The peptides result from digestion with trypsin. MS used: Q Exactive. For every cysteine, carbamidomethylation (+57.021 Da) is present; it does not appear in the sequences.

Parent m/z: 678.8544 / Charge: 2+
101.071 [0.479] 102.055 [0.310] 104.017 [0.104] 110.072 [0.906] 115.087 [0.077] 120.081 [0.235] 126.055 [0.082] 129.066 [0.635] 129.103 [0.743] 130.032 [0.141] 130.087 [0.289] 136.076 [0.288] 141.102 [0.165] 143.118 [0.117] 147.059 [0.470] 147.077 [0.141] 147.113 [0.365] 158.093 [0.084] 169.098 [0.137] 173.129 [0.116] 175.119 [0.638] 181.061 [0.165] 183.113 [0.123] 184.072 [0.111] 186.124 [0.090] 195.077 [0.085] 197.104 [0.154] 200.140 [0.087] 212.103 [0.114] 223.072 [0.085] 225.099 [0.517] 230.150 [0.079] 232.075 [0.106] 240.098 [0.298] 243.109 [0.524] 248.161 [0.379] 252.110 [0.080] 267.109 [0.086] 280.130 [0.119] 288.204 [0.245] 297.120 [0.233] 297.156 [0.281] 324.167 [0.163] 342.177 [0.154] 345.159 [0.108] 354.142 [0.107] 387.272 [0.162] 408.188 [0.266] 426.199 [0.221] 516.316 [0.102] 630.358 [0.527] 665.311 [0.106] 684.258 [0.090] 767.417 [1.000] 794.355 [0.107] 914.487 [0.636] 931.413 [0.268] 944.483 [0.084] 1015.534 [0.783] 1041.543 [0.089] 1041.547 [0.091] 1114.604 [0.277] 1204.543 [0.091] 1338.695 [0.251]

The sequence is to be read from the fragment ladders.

The precursor, m/z 678.8544 with charge state 2+, has neutral mass 1355.694 Da.

The y ladder begins at 19.018 (water plus a proton) and is read from the C-terminus:
y1 175.119: +156.101 = R
y2 288.204: +113.085 = L/I
y3 387.272: +99.068 = V
y4 516.316: +129.044 = E
y5 630.358: +114.042 = N
y6 767.417: +137.059 = H
y7 914.487: +147.070 = F
y8 1015.534: +101.047 = T
y9 1114.604: +99.070 = V
From the final y ion to the full peptide (MH+): 242.10 = a mass that would fit N + Q

We read the b series from the N-terminus, starting from a proton (1.007):
b2 243.109: +242.102 = a mass that would fit N + Q
b3 342.177: +99.068 = V

Sequence with mass gaps: (242.102 Da)VTFHNEVLR. Read L as L or I.

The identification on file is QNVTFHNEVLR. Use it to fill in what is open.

- QN: calculated 242.102, observed 242.102
Whole peptide: calculated 1355.695 Da, measured 1355.694.

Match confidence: 99%
Assigned peaks: 175.119 y1, 288.204 y2, 387.272 y3, 516.316 y4, 630.358 y5, 767.417 y6, 914.487 y7, 1015.534 y8, 1114.604 y9, 243.109 b2, 342.177 b3, 158.093 y1-NH3, 225.099 b2-H2O, 324.167 b3-H2O, 426.199 b4-NH3, 101.071 a1, 252.110 int. HN, 102.055 imm E, 110.072 imm H, 120.081 imm F